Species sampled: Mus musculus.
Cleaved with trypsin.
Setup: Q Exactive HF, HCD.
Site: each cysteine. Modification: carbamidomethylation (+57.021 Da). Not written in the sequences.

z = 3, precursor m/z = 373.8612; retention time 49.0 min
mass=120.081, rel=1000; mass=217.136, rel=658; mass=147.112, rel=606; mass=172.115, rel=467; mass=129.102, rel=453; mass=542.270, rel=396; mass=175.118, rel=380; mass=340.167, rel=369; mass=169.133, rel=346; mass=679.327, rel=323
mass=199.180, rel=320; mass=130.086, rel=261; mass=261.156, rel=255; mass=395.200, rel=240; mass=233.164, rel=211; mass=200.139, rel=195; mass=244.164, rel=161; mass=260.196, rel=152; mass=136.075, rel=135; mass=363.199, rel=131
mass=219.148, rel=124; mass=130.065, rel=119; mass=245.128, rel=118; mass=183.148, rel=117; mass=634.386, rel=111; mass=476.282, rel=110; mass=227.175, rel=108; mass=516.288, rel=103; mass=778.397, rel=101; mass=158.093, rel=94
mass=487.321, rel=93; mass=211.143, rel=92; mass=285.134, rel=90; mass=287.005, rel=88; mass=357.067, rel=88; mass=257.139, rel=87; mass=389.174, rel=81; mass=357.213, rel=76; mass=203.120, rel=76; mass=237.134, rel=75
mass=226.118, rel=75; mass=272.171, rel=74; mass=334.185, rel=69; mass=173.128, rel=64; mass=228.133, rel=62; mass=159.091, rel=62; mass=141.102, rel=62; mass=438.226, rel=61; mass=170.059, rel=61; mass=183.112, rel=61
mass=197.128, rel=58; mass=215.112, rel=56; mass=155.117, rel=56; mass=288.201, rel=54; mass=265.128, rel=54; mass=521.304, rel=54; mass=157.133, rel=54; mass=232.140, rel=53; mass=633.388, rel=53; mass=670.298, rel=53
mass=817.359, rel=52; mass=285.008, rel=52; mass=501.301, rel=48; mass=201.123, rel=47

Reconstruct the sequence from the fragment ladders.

In neutral form, the 3+ precursor at m/z 373.8612 has a mass of 1118.562 Da.

With water plus a proton (19.018) as the starting point, the y ladder from the C-terminus reads:
y1 175.118: +156.100 = R
y2 232.140: +57.022 = G
y3 395.200: +163.060 = Y
y4 542.270: +147.070 = F
y5 679.327: +137.057 = H
y6 778.397: +99.070 = V
From the end of the y ladder to the whole peptide (MH+): 341.17 = an unread stretch

Partial sequence: {341.17}VHFYGR.

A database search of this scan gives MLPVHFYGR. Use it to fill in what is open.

341.17 = MLP (calculated 341.177)
The peptide's calculated mass is 1118.570 Da.

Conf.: 99%
Marked peaks: y1 = 175.118, y2 = 232.140, y3 = 395.200, y4 = 542.270, y5 = 679.327, y5++ = 340.167, y6 = 778.397, y7++ = 438.226, b2 = 245.128, y1-NH3 = 158.093, y2-NH3 = 215.112, a2 = 217.136, int PVH = 334.185, imm(F) = 120.081, imm(Y) = 136.075